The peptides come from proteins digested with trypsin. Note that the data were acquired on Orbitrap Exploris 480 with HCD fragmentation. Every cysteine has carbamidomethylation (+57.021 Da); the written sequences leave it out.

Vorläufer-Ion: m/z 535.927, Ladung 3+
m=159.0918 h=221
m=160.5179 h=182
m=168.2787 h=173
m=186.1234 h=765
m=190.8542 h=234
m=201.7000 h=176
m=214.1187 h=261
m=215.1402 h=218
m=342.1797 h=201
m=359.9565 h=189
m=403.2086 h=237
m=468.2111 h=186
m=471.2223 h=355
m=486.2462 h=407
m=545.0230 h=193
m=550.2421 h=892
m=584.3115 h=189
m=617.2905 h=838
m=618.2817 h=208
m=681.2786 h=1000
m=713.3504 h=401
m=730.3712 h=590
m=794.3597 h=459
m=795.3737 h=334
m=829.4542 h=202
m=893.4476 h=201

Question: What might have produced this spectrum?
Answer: NVQELEVLMM[Oxidation]NNR (99%)

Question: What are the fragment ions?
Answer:
186.1234 a2
214.1187 b2
342.1797 b3
403.2086 y3
471.2223 b4
486.2462 y4-CH4SO
550.2421 y4
584.3115 b5
681.2786 y5
713.3504 b6
730.3712 y6-CH4SO
794.3597 y6
795.3737 b7-NH3
893.4476 y7

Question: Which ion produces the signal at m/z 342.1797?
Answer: The ion b3 accounts for m/z 342.1797: the first 3 residues (NVQ), charge 1+.

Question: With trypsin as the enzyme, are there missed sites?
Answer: No.

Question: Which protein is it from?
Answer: 60S ribosomal protein L32 (RvY_19510-1, A0A1D1W9I3, Ramazzottius varieornatus), residues 81 to 93.